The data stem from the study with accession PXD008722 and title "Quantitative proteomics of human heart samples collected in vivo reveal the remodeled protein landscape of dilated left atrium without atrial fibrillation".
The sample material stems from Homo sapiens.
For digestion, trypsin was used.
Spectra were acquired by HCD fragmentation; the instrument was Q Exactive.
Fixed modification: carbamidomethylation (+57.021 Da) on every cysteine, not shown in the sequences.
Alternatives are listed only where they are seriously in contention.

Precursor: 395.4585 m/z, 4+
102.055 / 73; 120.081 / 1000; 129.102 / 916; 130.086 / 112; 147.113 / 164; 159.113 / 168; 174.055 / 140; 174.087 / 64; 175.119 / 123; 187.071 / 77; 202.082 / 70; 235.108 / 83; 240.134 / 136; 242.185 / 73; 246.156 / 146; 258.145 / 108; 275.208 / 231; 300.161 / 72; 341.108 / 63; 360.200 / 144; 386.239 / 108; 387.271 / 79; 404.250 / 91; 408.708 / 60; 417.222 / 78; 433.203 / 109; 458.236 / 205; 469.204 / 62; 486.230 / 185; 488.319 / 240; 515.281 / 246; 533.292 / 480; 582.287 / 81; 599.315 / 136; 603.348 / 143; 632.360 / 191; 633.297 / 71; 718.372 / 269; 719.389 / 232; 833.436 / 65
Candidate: LKQNDFNSVEEKK (99%)
Calculated mass: 1577.8049 Da
Bonds covered: 9 of 12
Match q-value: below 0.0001
Protein's organism: Homo sapiens
Stretches of unproven order: L1-K2, Q3-D5
What each peak is:
102.055 / 73 "imm(E)"; 120.081 / 1000 "imm(F)"; 129.102 / 916 "y1-H2O"; 130.086 / 112 "y1-NH3"; 147.113 / 164 "y1"; 159.113 / 168 "?"; 174.055 / 140 "?"; 174.087 / 64 "int NS-CO"; 175.119 / 123 "?"; 187.071 / 77 "?"; 202.082 / 70 "int NS"; 235.108 / 83 "?"; 240.134 / 136 "?"; 242.185 / 73 "b2"; 246.156 / 146 "?"; 258.145 / 108 "y4-H2O++"; 275.208 / 231 "y2"; 300.161 / 72 "b5++"; 341.108 / 63 "?"; 360.200 / 144 "y6++"; 386.239 / 108 "y3-H2O"; 387.271 / 79 "?"; 404.250 / 91 "y3"; 408.708 / 60 "y7-NH3++"; 417.222 / 78 "y7++"; 433.203 / 109 "?"; 458.236 / 205 "?"; 469.204 / 62 "?"; 486.230 / 185 "int KQND"; 488.319 / 240 "?"; 515.281 / 246 "y4-H2O"; 533.292 / 480 "y4"; 582.287 / 81 "b5-NH3"; 599.315 / 136 "b5"; 603.348 / 143 "?"; 632.360 / 191 "y5"; 633.297 / 71 "?"; 718.372 / 269 "?"; 719.389 / 232 "y6"; 833.436 / 65 "y7"